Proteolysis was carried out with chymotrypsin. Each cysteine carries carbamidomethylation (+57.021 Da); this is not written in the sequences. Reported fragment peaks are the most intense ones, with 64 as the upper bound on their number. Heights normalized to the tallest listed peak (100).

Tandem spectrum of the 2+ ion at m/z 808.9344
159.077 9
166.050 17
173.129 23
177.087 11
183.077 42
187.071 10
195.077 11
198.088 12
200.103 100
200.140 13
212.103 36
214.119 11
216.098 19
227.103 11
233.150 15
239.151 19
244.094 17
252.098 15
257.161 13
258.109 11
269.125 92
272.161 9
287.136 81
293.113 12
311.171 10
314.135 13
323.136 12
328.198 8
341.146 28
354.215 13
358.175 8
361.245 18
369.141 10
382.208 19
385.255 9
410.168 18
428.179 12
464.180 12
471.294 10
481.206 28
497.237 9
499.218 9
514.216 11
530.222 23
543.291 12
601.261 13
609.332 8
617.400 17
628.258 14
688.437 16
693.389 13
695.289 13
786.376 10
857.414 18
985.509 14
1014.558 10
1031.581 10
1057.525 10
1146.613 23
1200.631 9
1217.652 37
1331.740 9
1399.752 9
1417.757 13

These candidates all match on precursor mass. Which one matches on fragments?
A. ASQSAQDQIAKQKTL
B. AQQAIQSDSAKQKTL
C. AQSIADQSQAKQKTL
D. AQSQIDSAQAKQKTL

C: AQSIADQSQAKQKTL. b and y ions matched to peaks: 6 for A, 6 for B, 11 for C and 7 for D.

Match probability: 0.99
Peaks accounted for: 159.08 -> internal AD-CO, 183.08 -> b2-NH3, 187.07 -> internal AD, 198.09 -> internal QS-H2O, 200.10 -> b2, 200.14 -> internal AK, 216.10 -> internal QS, 233.15 -> y2, 244.09 -> internal DQ, 257.16 -> internal KQ, 269.13 -> b3-H2O, 272.16 -> internal SIA, 287.14 -> b3, 328.20 -> internal QAK, 361.25 -> y3, 382.21 -> b4-H2O, 385.26 -> internal KQK, 471.29 -> y4-H2O, 609.33 -> y11^2, 617.40 -> y5, 688.44 -> y6, 1014.56 -> y9-NH3, 1031.58 -> y9, 1146.61 -> y10, 1200.63 -> y11-NH3, 1217.65 -> y11, 1399.75 -> y13-H2O, 1417.76 -> y13